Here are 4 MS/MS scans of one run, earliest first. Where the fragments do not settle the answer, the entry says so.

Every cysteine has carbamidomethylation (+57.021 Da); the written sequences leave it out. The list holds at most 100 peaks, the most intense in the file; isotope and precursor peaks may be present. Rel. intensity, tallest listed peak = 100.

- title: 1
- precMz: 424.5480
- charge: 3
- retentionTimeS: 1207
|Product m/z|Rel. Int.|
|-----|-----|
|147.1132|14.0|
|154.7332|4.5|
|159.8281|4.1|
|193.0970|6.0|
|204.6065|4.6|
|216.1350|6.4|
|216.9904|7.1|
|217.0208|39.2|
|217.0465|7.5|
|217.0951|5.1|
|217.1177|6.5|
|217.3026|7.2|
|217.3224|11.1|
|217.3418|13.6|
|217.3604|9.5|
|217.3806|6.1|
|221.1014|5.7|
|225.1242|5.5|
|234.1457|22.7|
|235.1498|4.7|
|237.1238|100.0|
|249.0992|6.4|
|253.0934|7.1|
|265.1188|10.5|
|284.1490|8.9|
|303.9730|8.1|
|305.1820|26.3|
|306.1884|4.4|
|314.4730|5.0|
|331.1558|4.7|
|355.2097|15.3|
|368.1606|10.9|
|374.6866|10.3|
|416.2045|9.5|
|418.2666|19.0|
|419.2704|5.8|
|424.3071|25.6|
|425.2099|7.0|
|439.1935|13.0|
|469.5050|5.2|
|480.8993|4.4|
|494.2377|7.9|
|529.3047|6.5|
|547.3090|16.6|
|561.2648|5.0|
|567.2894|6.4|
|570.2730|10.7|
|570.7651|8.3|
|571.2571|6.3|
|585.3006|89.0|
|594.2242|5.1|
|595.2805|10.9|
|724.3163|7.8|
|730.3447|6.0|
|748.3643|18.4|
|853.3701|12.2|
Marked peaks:
y1: 147.1132
y2-H2O: 216.1350
y2-NH3: 217.1177
b2-NH3: 225.1242
y2: 234.1457
y2 isotope: 235.1498
y3: 305.1820
y3 isotope: 306.1884
y4: 418.2666
y4 isotope: 419.2704
b4: 494.2377
y5: 547.3090
a5: 567.2894
y10-H2O++: 570.2730
y10-NH3++: 570.7651
b5: 595.2805
b7: 853.3701
Putative peptide: LQHDTEELASK via the M+1 peak (prob. 99%)
Calculated monoisotopic mass: 1269.6201 Da
Protein: Purine-rich element-binding protein Ab (purab, A0A0R4I9N0)
Protein positions: 30-40
Taxon: Danio rerio

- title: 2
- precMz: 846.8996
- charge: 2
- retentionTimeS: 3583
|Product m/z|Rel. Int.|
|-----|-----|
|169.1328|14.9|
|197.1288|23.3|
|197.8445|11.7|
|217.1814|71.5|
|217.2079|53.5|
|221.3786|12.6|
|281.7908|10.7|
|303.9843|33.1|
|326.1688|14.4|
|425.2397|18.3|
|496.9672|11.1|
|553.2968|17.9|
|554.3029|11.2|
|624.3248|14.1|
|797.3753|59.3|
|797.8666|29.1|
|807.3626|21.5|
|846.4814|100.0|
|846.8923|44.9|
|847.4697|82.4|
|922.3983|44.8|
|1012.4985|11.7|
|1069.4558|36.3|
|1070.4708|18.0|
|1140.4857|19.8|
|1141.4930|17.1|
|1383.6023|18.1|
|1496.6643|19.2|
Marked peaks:
a2: 169.1328
b2: 197.1288
internal PLD: 326.1688
b4: 425.2397
b5: 553.2968
b5 isotope: 554.3029
b6: 624.3248
y14++: 797.3753
y7: 807.3626
prec++: 846.8923
y8: 922.3983
y9: 1069.4558
y10: 1140.4857
y10 isotope: 1141.4930
y12: 1383.6023
y13: 1496.6643
Putative peptide: VPLDQAFN[Deamidated]GNCSLEK (prob. 98%)
Calculated monoisotopic mass: 1691.7825 Da
Protein: NADH dehydrogenase [ubiquinone] 1 alpha subcomplex subunit 10, mitochondrial (ndufa10, Q6PBM0)
Protein positions: 102-116
Taxon: Danio rerio

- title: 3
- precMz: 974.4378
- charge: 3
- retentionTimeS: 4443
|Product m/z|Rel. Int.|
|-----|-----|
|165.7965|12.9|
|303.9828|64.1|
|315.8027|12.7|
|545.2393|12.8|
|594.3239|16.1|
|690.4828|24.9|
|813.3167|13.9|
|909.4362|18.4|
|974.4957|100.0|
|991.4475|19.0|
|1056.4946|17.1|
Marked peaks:
y5: 594.3239
y8: 909.4362
b8: 991.4475
y9: 1056.4946
Putative peptide: KAHLSM[Oxidation]CFPEYDGPNTFEDAGNYIK via the M+1 peak (prob. 60%)

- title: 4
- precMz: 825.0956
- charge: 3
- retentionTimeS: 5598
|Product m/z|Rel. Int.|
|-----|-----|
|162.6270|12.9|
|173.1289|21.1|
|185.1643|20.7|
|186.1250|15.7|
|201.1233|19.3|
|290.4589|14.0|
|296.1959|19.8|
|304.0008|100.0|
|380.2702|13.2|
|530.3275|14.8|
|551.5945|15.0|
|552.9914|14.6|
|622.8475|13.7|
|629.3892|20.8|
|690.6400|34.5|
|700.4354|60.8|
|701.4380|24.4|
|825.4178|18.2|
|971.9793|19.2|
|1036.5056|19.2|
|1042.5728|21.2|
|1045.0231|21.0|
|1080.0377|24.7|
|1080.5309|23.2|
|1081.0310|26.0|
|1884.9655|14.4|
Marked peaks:
a2: 173.1289
b2: 201.1233
b3-H2O: 296.1959
y4: 530.3275
y5: 629.3892
y6: 700.4354
y6 isotope: 701.4380
b18++: 971.9793
y19++: 1080.0377
y19++ isotope: 1080.5309
y19++ 2nd isotope: 1081.0310
Putative peptide: LSLAFNNNHGEAYNNLAVLELR via the M+1 peak (prob. 60%)

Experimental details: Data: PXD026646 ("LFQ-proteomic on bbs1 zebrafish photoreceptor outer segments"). Species of origin: Danio rerio. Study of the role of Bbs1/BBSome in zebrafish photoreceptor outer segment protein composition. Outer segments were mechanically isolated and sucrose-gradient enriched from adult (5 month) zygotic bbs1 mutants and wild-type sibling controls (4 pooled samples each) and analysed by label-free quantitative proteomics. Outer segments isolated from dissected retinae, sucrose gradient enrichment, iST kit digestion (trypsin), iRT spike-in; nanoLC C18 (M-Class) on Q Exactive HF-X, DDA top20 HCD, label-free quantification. Sample conditions: material: photoreceptor outer segments (retina); genotype: wild type sibling; time: adult, 5 months; extract: sucrose gradient enriched outer segments. The digestion used trypsin. Fragmented by HCD.